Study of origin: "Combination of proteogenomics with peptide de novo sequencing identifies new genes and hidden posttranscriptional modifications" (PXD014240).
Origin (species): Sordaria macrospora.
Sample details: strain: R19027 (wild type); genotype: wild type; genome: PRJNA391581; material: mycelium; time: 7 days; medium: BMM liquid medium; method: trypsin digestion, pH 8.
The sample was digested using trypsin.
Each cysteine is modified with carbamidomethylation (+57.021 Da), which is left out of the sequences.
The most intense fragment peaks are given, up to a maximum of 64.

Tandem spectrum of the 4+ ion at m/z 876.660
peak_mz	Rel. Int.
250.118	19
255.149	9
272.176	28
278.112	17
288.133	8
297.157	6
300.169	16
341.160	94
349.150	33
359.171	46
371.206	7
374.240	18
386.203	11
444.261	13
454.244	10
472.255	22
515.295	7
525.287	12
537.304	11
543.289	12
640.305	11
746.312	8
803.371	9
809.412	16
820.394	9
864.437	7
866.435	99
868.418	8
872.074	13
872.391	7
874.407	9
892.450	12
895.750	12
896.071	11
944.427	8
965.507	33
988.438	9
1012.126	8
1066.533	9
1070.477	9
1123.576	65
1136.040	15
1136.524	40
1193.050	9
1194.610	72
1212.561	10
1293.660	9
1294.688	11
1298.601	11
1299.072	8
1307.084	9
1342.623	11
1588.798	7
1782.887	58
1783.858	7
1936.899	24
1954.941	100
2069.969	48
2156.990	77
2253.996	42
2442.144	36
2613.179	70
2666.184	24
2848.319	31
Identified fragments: 374.240 y_4 | 537.304 y_5 +Y | 809.412 y_8 +GNT | 866.435 y_9 +G | 965.507 y_10 +V | 1066.533 y_11 +T | 1123.576 y_12 +G | 1194.610 y_13 +A | 1293.660 y_14 +V | 1588.798 y_17 +GTH | 1782.887 y_19 +GH | 1954.941 y_21 +GN(deam) | 2069.969 y_22 +D | 2156.990 y_23 +S | 1136.040 y_24++ +N | 2613.179 y_28 | 1307.084 y_28++ | 1342.623 y_29++ +A | 359.171 b_3 +ATW | 472.255 b_4 +L | 543.289 b_5 +A | 820.394 b_7 +NY | 1936.899 y_21-H2O | 1070.477 y_23-NH3++ | 2253.996 y_24-NH3 | 1212.561 y_26-NH3++ | 1298.601 y_28-NH3++ | 2666.184 y_29-H2O | 341.160 b_3-H2O | 454.244 b_4-H2O | 525.287 b_5-H2O | 640.305 b_6-NH3 | 803.371 b_7-NH3 | 874.407 b_8-NH3 | 2848.319 b_30-H2O | 444.261 a_4 | 515.295 a_5 | 872.391 precursor-NH3++++ | 250.118 internal NY-CO | 272.176 internal WL-CO | 278.112 internal NY | 288.133 internal TW | 300.169 internal WL | 349.150 internal ANY | 371.206 internal WLA
Call: ATWLANYAGDGLNSDGN(deam)GHGTHVAGTVGGNTYGVAK
Certainty: likely
Other contenders: ATWLANYAGDGLN(deam)SDGNGHGTHVAGTVGGNTYGVAK (unlikely)
Measured neutral mass: 3502.611 Da